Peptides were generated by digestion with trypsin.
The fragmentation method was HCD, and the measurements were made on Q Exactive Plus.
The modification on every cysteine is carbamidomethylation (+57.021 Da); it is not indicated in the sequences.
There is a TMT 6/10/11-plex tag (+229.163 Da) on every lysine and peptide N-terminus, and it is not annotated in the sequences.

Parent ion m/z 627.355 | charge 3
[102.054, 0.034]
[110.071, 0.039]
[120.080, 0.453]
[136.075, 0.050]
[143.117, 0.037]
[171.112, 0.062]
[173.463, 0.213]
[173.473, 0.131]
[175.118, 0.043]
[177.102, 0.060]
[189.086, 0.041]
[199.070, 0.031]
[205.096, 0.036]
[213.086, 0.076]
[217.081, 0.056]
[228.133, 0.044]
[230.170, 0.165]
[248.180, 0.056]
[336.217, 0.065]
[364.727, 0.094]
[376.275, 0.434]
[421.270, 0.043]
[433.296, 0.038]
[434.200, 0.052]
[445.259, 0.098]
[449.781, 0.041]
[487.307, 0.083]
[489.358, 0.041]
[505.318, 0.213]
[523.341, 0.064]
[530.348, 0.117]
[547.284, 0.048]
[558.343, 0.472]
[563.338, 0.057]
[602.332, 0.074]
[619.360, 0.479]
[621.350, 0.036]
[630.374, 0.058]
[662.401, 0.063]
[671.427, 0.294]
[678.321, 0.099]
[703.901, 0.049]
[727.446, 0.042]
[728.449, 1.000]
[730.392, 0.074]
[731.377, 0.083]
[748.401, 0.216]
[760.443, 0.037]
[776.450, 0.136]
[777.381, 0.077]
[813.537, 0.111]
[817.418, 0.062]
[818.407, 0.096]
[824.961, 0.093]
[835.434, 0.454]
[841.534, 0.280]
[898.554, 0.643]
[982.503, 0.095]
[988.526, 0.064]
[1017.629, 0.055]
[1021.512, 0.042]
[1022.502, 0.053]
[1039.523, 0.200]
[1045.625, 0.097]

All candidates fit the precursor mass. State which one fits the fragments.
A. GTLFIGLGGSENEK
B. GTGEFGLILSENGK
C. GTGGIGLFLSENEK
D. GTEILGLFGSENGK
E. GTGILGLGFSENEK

Answer: E

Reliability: confident
Interpreted peaks:
102.054 E immonium
120.080 F immonium
143.117 GI-CO internal
171.112 GI internal
177.102 GF-CO internal
189.086 SE-CO internal
199.070 SE-H2O internal
205.096 GF internal
217.081 SE internal
228.133 GLG internal
230.170 intact tag
376.275 y1
445.259 b3
487.307 y2-H2O
505.318 y2
530.348 a4
558.343 b4
602.332 y3-NH3
619.360 y3
621.350 p-H2O^3
671.427 b5
728.449 b6
730.392 y4-H2O
731.377 y4-NH3
748.401 y4
813.537 a7
817.418 y5-H2O
818.407 y5-NH3
835.434 y5
841.534 b7
898.554 b8
982.503 y6
1017.629 a9
1021.512 y7-H2O
1022.502 y7-NH3
1039.523 y7
1045.625 b9